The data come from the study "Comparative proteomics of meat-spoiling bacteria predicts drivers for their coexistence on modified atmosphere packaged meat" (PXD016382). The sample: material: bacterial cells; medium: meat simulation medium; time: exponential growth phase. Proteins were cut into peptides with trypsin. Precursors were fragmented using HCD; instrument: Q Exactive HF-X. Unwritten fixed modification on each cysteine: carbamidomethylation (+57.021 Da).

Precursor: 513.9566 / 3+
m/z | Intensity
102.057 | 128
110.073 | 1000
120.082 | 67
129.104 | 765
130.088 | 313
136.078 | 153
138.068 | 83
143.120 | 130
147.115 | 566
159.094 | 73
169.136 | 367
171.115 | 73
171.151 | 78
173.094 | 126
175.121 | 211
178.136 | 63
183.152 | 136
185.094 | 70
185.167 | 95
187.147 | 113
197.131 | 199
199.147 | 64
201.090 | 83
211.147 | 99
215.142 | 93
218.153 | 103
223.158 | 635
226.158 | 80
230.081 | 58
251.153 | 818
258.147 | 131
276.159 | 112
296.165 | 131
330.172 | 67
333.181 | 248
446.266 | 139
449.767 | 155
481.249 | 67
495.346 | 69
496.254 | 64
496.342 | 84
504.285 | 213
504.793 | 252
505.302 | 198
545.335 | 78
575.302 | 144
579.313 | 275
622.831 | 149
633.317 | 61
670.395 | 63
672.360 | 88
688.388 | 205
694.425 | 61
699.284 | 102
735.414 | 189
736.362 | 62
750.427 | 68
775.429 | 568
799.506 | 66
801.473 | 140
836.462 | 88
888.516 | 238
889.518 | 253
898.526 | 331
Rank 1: PVVSPAEVKVEEEK
Certainty: high, 85%
Chemical formula: C68H114N16O24
Intensity explained: 28%
Cleavages seen: 6 of 13
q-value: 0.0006
From protein: Small ribosomal subunit protein bS16 (rpsP, A0A2R8A0L3)
Order not shown by the fragments: P1-V2, P5-K9, V10-E12
Explained peaks:
ion	m/z
y1	147.115
y2	276.159
y5	633.317
y10^2+	579.313
y11^2+	622.831
y12^2+	672.360
b2	197.131
y1-H2O	129.104
y1-NH3	130.088
y2-H2O	258.147
b9-H2O	889.518
a2	169.136
immonium E	102.057